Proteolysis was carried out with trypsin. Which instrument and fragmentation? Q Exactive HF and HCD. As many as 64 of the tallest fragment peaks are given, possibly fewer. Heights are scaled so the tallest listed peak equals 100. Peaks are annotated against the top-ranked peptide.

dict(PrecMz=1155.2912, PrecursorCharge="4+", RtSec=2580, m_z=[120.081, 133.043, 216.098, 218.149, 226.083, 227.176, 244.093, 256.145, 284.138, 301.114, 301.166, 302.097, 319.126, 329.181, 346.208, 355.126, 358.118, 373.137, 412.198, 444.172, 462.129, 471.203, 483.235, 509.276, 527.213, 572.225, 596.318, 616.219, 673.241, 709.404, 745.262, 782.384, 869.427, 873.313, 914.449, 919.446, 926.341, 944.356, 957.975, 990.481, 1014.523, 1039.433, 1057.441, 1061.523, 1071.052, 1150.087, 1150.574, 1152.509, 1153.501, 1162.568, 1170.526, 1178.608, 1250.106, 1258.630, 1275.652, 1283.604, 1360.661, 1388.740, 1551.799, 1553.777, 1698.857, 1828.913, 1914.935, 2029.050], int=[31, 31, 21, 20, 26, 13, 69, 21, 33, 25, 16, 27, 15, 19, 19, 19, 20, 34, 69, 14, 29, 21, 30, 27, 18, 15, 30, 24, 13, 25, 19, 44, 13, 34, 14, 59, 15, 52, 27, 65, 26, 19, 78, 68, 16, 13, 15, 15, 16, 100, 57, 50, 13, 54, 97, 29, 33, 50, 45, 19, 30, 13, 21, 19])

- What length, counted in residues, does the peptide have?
  A total of 40 residues.

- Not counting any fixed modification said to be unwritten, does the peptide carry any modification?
  Yes, record carbamidomethylation on C4, carbamidomethylation on C19 and carbamidomethylation on C35.

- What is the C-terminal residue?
  That is lysine (K).

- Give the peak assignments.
  218.149 [y2] | 346.208 [y3] | 509.276 [y4] | 782.384 [y6] | 919.446 [y7] | 990.481 [y8] | 1061.523 [y9] | 1162.568 [y10] | 1275.652 [y11] | 1388.740 [y12] | 1551.799 [y13] | 1698.857 [y14] | 914.449 [y15 2+] | 1914.935 [y16] | 957.975 [y16 2+] | 1014.523 [y17 2+] | 1071.052 [y18 2+] | 1150.087 [y20 2+] | 1178.608 [y21 2+] | 1258.630 [y22 2+] | 1360.661 [y24 2+] | 302.097 [b3] | 462.129 [b4] | 745.262 [b6] | 873.313 [b7] | 944.356 [b8] | 1057.441 [b9] | 1170.526 [b10] | 1283.604 [b11] | 329.181 [y3-NH3] | 1250.106 [y22-NH3 2+] | 1828.913 [y32-H2O 2+] | 926.341 [b8-H2O] | 1039.433 [b9-H2O] | 1152.509 [b10-H2O] | 1153.501 [b10-NH3] | 216.098 [int. GGT] | 226.083 [int. NE-H2O] | 227.176 [int. LL] | 244.093 [int. NE] | 256.145 [int. PW-CO] | 284.138 [int. PW] | 301.114 [int. NEG] | 355.126 [int. NEE-H2O] | 373.137 [int. NEE] | 412.198 [int. PWQ] | 444.172 [int. C(cam)PW] | 483.235 [int. PWQA] | 527.213 [int. SEFY] | 572.225 [int. C(cam)PWQ] | 596.318 [int. PWQAL] | 709.404 [int. PWQALL] | 120.081 [imm F] | 133.043 [imm C(cam)]

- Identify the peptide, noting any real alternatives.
  DGEC(cam)PWQALLINEENEGFC(cam)GGTILSEFYILTAAHC(cam)LYQAK (99%)